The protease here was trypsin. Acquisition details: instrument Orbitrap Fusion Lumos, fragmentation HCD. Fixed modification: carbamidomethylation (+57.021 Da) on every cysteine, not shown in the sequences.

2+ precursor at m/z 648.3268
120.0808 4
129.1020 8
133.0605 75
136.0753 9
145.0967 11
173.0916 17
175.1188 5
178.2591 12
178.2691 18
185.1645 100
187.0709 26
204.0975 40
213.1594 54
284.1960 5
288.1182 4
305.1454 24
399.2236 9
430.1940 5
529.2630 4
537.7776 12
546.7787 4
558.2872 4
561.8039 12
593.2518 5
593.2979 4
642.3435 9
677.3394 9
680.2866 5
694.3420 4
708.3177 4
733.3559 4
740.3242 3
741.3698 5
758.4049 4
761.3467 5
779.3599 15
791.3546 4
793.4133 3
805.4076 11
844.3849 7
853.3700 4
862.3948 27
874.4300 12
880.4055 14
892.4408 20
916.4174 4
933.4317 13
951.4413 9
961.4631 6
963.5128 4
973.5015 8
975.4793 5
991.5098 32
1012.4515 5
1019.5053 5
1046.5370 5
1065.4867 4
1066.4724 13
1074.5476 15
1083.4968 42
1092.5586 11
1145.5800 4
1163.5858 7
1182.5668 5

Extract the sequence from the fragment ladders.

With a charge of 2+, the precursor at m/z 648.3268 amounts to 1294.639 Da as a neutral molecule.

Take water plus a proton (19.018) as the start and read the y series from the C-terminus:
y1 133.0605: +114.0427 = N
y2 204.0975: +71.0370 = A
y3 305.1454: +101.0479 = T
y? 1012.4515: +707.3061 = an open gap
y? 1083.4968: +71.0453 = A
y? 1182.5668: +99.0700 = V
From the last y ion to the whole peptide (MH+): 113.08 = L/I

From a start of one proton (1.007), the b ions read from the N-terminal end:
b2 213.1594: +212.1521 = possibly L/I + V
b3 284.1960: +71.0366 = A
b4 399.2236: +115.0276 = D
b6 642.3435: +243.1199 = possibly D + K, or G + W, or R + S
b7 805.4076: +163.0641 = Y
b8 892.4408: +87.0332 = S
b9 991.5098: +99.0690 = V
b10 1092.5586: +101.0488 = T
b11 1163.5858: +71.0272 = A
The gap from the last b ion to the whole peptide (MH+, less water) is 114.05, which corresponds to N

Partial sequence: LVAD[gap 243.1199]YSVTAN. L is written for L/I.

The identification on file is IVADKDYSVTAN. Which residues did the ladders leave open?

243.1199 = KD (calculated 243.122)
Its calculated mass is 1294.640 Da, and the precursor gives 1294.639.

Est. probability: 99%
Fragment annotation:
y1 133.0605
Imm-Y 136.0753
internal TA-CO 145.0967
internal TA 173.0916
a2 185.1645
y2-NH3 187.0709
y2 204.0975
b2 213.1594
b3 284.1960
y3-NH3 288.1182
y3 305.1454
b4 399.2236
internal ADKD 430.1940
b10-H2O^2 537.7776
b10^2 546.7787
b6 642.3435
b7 805.4076
b8-H2O 874.4300
y8-NH3 880.4055
b8 892.4408
a9 963.5128
b9-H2O 973.5015
b9 991.5098
y9 1012.4515
y10-H2O 1065.4867
y10-NH3 1066.4724
b10-H2O 1074.5476
y10 1083.4968
b10 1092.5586
b11-H2O 1145.5800
b11 1163.5858
y11 1182.5668